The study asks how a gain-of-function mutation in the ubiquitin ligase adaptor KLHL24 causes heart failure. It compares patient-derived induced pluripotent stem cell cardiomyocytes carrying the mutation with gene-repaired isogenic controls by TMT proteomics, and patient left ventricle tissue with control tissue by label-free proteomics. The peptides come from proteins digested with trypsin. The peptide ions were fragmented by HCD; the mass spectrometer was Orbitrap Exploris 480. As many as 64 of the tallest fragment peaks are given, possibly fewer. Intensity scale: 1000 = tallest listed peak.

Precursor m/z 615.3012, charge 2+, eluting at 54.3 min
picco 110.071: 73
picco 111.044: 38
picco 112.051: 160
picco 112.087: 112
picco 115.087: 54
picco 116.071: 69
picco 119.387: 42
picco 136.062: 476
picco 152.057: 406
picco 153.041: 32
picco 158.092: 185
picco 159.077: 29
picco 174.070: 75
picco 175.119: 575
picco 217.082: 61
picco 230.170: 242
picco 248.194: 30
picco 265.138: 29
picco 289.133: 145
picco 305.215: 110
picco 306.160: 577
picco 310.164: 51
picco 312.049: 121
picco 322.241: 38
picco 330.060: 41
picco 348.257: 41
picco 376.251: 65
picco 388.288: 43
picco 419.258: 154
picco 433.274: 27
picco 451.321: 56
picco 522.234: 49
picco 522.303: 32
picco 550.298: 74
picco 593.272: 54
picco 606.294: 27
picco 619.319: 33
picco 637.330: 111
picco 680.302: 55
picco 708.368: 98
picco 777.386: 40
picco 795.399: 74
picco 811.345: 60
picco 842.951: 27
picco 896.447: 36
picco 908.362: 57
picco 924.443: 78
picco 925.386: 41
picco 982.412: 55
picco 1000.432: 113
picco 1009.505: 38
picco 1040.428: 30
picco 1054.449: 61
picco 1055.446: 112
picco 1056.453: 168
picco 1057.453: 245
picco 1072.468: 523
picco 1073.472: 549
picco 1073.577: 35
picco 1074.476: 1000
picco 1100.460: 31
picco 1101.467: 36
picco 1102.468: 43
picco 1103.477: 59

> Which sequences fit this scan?
[TMTpro]-NMSASEMR
Estimated probability: 99%

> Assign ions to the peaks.
175.119 = y1, 306.160 = y2, 522.234 = y4, 593.272 = y5, 680.302 = y6, 811.345 = y7, 419.258 = b1, 550.298 = b2, 637.330 = b3, 708.368 = b4, 795.399 = b5, 924.443 = b6, 158.092 = y1-NH3, 289.133 = y2-NH3, 619.319 = b3-H2O, 777.386 = b5-H2O, 522.303 = a2, 896.447 = a6, 606.294 = p-H2O²⁺, 112.087 = imm. R-NH3, 305.215 = intact tag

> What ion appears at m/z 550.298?
The annotation at m/z 550.298 is b2, which stands for the first 2 residues (NM), charge 1+.

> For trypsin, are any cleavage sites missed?
Zero.

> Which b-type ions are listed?
b1, b2, b3, b4, b5 and b6.